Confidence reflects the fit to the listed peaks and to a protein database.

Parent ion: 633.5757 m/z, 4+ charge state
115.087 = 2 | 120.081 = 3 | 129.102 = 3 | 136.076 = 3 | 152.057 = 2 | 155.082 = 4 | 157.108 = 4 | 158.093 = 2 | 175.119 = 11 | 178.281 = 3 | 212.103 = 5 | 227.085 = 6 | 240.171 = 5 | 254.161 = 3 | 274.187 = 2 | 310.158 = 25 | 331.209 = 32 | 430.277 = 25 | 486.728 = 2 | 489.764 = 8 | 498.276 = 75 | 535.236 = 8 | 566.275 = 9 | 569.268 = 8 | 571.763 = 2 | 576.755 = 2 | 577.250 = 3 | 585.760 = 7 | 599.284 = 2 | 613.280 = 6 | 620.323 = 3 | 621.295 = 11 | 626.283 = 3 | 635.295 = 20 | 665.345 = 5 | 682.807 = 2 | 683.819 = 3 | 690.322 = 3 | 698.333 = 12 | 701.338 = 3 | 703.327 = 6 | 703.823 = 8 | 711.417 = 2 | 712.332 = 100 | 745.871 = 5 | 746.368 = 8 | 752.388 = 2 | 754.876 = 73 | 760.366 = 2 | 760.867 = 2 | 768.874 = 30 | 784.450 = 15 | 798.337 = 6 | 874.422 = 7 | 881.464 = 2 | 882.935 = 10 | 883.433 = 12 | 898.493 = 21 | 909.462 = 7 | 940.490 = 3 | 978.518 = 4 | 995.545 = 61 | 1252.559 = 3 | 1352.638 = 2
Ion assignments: 175.119: y1; 274.187: y2; 331.209: y3; 430.277: y4; 784.450: y5; 898.493: y6; 995.545: y7; 498.276: y7^2; 254.161: b2; 569.268: b5; 798.337: b7; 535.236: b9^2; 585.760: b10^2; 635.295: b11^2; 683.819: b12^2; 712.332: b13^2; 768.874: b14^2; 874.422: b16^2; 701.338: b17^3; 157.108: y1-18; 158.093: y1-17; 881.464: y6-17; 978.518: y7-17; 489.764: y7-17^2; 576.755: b10-18^2; 577.250: b10-17^2; 1252.559: b11-17; 703.327: b13-18^2; 703.823: b13-17^2; 760.366: b14-17^2; 155.082: int. PG; 212.103: int. PN; 566.275: int. PNK(+226.08); 665.345: int. PNK(+226.08)V; 760.867: b14-17^2 iso1
First choice: RPAEDNDRDTVPGIPNK(+226.08)VGVR
Estimated confidence: 0.90
Calculated monoisotopic mass: 2530.2711 Da | Precursor error: +1.0 ppm | Cleavages seen: 15 of 20 | Protein: AT-rich interactive domain-containing protein 2 (Arid2, E9Q7E2) | Taxon: Mus musculus | Measured neutral mass: 2530.274 Da | Residues the ladder does not order: R1-P2, A3-D5, N6-D7, R8-D9

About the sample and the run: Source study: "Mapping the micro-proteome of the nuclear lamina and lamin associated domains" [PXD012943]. Organism(s): Mus musculus. The proteins had been digested by trypsin. How were the spectra acquired? On LTQ Orbitrap, using HCD.